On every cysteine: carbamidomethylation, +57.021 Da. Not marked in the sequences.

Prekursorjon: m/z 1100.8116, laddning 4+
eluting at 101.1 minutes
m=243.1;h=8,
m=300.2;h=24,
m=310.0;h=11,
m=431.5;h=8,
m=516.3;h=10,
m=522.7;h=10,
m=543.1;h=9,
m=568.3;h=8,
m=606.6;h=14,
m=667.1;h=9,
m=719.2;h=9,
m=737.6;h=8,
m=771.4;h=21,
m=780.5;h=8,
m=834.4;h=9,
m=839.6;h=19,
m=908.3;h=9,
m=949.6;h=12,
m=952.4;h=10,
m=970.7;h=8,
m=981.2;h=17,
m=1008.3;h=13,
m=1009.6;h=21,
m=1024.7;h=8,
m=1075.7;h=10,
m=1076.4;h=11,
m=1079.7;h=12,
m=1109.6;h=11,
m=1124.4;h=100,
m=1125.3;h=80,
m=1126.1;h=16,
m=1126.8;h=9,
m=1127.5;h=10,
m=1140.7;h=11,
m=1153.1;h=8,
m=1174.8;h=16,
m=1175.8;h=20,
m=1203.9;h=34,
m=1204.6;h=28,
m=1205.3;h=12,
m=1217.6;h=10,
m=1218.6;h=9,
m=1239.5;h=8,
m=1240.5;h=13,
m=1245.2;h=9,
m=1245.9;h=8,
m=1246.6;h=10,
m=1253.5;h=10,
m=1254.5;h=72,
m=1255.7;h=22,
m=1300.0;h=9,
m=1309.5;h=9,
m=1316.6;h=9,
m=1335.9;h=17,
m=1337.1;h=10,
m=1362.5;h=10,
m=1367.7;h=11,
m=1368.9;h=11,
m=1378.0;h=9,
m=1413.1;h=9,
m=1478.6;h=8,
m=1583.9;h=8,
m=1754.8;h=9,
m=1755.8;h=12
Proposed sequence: LADFSVETGSPIVLEATYTGTPPISVSWIKDEYLISQSER as its M+1 isotope (prob. 25%); else LADFSVETGSPIVLEATYTGTPPISVSWIKDEYLISQ[Deamidated]SER (prob. 5%)
Either deamidation, or the instrument picked a heavier isotope.
Measured neutral mass: 4399.217 Da (M+1 peak)
Fragment ions (best match): 300.2 is b3+ | 516.3 is b5-H2O+ | 719.2 is y6+ | 970.7 is y16++ | 1075.7 is y18++ | 1124.4 is y9+ | 1125.3 is y9+ 13C | 1174.8 is y20++ | 1217.6 is b12+ | 1239.5 is y10+ | 1253.5 is y22++ | 1316.6 is b13+ | 1367.7 is y11+

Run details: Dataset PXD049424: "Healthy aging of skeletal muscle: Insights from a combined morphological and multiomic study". The sample under study is from Homo sapiens. Conditions of this sample: material: skeletal muscle biopsy; clinical group: healthy (no neuromuscular disorder); extract: whole tissue protein lysate, tryptic digest. The enzyme used for digestion was trypsin. Measured on Orbitrap Fusion Lumos (HCD). Expect fragment mass errors of up to 0.5 m/z.